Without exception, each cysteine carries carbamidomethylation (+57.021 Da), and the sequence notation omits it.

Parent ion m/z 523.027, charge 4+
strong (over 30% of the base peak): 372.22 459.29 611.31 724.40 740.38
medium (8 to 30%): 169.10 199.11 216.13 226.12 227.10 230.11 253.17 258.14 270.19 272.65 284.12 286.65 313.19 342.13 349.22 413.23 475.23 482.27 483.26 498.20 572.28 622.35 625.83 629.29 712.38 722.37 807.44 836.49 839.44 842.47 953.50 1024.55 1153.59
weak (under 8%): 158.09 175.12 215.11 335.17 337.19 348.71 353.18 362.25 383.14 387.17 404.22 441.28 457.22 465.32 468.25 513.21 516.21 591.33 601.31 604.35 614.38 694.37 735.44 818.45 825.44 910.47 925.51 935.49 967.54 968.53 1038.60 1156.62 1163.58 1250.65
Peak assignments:
ion	m/z
y4	459.29
y5 +Y	622.35
y6 +L	735.44
y7 +T	836.49
y8 +M	967.54
y9 +G	1024.55
y10 +E	1153.59
y11 +P	1250.65
y11++	625.83
b4	475.23
b5 +P	572.28
b5++	286.65
b6++ +P	335.17
b7 +A	740.38
b8 +V	839.44
y4-H2O	441.28
y5-H2O	604.35
b4-H2O	457.22
b7-H2O	722.37
a7	712.38
int(PEG)	284.12
int(PSK)	313.19
int(SPPA)	353.18
int(PEGMT)	516.21
int(PEGMTL)	629.29
Candidate peptides:
  KVCSPPAVPEGMTLYPSKK: 0.99
Calculated mass: 2088.0748 Da
Intensity explained: 41%
Source protein: Complement component C6 (CO6, C0H9G0)
Neutral mass: 2088.079 Da
Order taken from the database: K1-S4, P16-K19
Probably mixed in: LRPEDITQIQPQK (3+, m/z 522.63): b2 270.19, y3 372.22, b5 611.31, b6 724.40, b7 825.44, y7 842.47, b8 953.50

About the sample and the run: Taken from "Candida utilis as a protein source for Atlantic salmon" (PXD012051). Sample from Salmo salar. The sample: material: blood plasma. For digestion, trypsin was used. What were the spectra measured on? Q Exactive.